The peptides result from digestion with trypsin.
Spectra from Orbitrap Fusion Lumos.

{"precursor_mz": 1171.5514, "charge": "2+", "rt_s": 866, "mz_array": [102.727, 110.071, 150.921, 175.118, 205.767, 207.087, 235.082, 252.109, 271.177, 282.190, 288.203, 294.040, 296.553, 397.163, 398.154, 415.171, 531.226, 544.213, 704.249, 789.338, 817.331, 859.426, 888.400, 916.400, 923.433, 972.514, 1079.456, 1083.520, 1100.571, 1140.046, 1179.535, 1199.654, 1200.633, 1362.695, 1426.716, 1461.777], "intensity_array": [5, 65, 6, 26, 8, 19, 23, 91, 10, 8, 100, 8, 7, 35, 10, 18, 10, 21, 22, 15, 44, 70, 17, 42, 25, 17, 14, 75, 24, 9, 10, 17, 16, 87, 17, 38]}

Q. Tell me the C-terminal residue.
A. Arginine, R.

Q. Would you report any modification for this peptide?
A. Modified: yes (carbamidomethylation on C5 and oxidation on M14).

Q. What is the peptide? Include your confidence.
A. HNYEC(cam)LVYVQLPFM(ox)EDLR - 99%

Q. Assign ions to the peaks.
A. {"imm(H)": 110.071, "y1": 175.118, "b2-NH3": 235.082, "b2": 252.109, "y2-NH3": 271.177, "y2": 288.203, "b3-H2O": 397.163, "b3": 415.171, "b4": 544.213, "b5": 704.249, "a6": 789.338, "b6": 817.331, "y7-CH4SO": 859.426, "a7": 888.400, "b7": 916.400, "y7": 923.433, "y8-CH4SO": 972.514, "b8": 1079.456, "y9-CH4SO": 1100.571, "y11": 1426.716, "y12-CH4SO": 1461.777}

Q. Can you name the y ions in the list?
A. y1, y2, y7 and y11.